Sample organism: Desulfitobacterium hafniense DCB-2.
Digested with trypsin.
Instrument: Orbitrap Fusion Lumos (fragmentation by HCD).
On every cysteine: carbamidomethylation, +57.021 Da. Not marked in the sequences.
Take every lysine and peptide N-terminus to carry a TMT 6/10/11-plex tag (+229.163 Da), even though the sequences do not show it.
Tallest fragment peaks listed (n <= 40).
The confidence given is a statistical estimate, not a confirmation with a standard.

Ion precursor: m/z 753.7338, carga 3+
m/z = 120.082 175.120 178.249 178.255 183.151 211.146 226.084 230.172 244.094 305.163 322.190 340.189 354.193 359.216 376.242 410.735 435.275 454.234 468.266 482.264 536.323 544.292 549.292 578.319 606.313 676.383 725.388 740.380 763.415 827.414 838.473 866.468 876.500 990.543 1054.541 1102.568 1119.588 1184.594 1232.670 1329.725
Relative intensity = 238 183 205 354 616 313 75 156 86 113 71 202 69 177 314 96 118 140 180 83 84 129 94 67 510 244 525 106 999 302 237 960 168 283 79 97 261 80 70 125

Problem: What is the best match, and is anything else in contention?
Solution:
  EW(+3.99)GFLPIENISGM(+15.99)TLFR - 0.90

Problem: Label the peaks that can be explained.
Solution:
120.082 → imm. F
175.120 → y1+
230.172 → cleaved tag
305.163 → y2-NH3+
322.190 → y2+
340.189 → PIE internal
359.216 → b1+
435.275 → y3+
454.234 → PIEN internal
536.323 → y4+
549.292 → b2+
578.319 → a3+
606.313 → b3+
676.383 → y6-CH4SO+
740.380 → y6+
763.415 → y7-CH4SO+
827.414 → y7+
838.473 → a5+
866.468 → b5+
876.500 → y8-CH4SO+
990.543 → y9-CH4SO+
1054.541 → y9+
1119.588 → y10-CH4SO+
1232.670 → y11-CH4SO+
1329.725 → y12-CH4SO+

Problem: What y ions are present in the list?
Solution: y1, y2, y3, y4, y6, y7 and y9.